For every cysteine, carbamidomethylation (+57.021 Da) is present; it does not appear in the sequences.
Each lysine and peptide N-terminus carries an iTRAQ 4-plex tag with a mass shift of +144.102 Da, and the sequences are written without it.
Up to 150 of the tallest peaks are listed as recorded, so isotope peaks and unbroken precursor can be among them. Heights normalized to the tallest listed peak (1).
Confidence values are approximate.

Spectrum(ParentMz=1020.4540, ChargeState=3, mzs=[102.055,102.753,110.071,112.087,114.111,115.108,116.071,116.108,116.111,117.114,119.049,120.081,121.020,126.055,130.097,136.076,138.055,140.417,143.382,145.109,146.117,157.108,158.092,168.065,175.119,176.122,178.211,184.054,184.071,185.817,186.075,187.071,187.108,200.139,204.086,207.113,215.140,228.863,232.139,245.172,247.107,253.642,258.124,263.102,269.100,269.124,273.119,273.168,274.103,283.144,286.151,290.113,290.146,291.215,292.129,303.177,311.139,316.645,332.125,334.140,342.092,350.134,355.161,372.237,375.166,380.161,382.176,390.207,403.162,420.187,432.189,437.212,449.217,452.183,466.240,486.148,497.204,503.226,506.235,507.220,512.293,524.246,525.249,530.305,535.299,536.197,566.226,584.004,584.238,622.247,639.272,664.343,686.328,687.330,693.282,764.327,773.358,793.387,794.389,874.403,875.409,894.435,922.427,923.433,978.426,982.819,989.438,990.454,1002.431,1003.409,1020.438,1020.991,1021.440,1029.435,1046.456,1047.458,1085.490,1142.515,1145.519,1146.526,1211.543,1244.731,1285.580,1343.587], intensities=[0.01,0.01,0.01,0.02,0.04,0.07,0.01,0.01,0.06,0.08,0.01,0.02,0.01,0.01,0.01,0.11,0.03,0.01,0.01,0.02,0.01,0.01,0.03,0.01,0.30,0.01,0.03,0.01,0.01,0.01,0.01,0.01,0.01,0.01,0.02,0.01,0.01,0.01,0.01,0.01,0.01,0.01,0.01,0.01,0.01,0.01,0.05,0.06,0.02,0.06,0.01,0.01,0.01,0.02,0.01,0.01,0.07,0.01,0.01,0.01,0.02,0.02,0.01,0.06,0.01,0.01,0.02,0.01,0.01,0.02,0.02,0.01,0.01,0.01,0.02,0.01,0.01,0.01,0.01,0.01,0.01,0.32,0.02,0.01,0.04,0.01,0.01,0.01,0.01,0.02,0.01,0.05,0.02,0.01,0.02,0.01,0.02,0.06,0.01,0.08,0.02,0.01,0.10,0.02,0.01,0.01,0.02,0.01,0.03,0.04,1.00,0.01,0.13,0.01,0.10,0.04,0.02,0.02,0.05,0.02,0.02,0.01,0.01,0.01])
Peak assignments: imm E (102.055) | imm R-NH3 (112.087) | reporter ion (114.111) | reporter ion (115.108) | reporter ion (116.108) | reporter ion (116.111) | reporter ion (117.114) | imm Y (136.076) | cleaved tag (145.109) | y1-H2O (157.108) | y1-NH3 (158.092) | y1 (175.119) | y1 isotope (176.122) | a1 (245.172) | b1 (273.168) | GDT internal (274.103) | y2-NH3 (286.151) | YQ internal (292.129) | y2 (303.177) | EYG-H2O internal (332.125) | EYG internal (350.134) | b2 (372.237) | y3-NH3 (449.217) | y3 (466.240) | b3 (535.299) | b4 (664.343) | y5 (686.328) | y5 isotope (687.330) | y6 (773.358) | b5 (793.387) | b5 isotope (794.389) | y7 (874.403) | y7 isotope (875.409) | a6 (894.435) | b6 (922.427) | b6 isotope (923.433) | y8 (989.438) | y9-NH3 (1029.435) | y9 (1046.456) | y9 isotope (1047.458) | b7 (1085.490) | b8 (1142.515) | y10 (1145.519) | y10 isotope (1146.526) | b9-H2O (1211.543) | b10 (1343.587)
Match: QVYEEEYGSNLEDDVVGDTSGYYQR (99%)
Modified residues: only the fixed ones | Formula: C129[13C]3H191N32[15N]O51 | Backbone bonds with an ion: 18 of 24 | Source protein: Annexin A5 (Anxa5, P48036) | Residues the ladder does not order: S9-N10, L11-V15, G21-Y22

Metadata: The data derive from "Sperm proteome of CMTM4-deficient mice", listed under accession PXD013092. The analysed material came from Mus musculus. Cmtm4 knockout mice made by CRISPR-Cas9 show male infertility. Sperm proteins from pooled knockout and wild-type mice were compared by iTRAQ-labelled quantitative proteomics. Sample details: material: sperm; itraq mix: Cmtm4 knockout and wild type. The proteins were cleaved with trypsin. The spectra were recorded on Q Exactive.